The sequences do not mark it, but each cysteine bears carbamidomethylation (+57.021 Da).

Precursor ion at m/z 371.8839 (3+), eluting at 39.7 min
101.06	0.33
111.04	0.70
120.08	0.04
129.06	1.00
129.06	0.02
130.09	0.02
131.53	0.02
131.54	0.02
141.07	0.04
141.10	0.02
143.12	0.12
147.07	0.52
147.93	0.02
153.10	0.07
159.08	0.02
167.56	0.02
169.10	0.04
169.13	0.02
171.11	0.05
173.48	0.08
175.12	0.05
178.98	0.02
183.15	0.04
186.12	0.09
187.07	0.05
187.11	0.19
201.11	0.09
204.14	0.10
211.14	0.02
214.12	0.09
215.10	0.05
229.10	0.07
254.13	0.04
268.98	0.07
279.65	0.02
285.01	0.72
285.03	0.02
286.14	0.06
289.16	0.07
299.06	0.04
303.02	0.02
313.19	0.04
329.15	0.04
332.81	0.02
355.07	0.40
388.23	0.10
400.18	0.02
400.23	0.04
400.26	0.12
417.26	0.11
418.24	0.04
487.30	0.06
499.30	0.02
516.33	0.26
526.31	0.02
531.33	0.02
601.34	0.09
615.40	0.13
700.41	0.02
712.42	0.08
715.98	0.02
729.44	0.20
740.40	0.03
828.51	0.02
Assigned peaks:
- y3 +NRK, 417.26
- y4 +V, 516.33
- y5 +V, 615.40
- y6 +N, 729.44
- y7 +V, 828.51
- b2 +VA, 171.11
- b3 +D, 286.14
- y1-NH3, 130.09
- y3-NH3, 400.23
- y4-NH3, 499.30
- y6-NH3, 712.42
- b2-H2O, 153.10
- a2, 143.12
Possible peptides:
1) VADVNVVNRK 99%
Chemical formula: C47H84N16O15
Calculated monoisotopic mass: 1112.6302 Da
Error: -0.3 ppm
Intensity explained: 17%
Bond coverage: 6 of 9
From protein: Large ribosomal subunit protein uL23 (rplW, Q72CH8)
Precursor neutral mass: 1112.630 Da

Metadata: This one is from Nitratidesulfovibrio vulgaris str. Hildenborough. Enzyme used for proteolysis: trypsin. For these measurements the instrument was Orbitrap Fusion and fragmentation was done by HCD.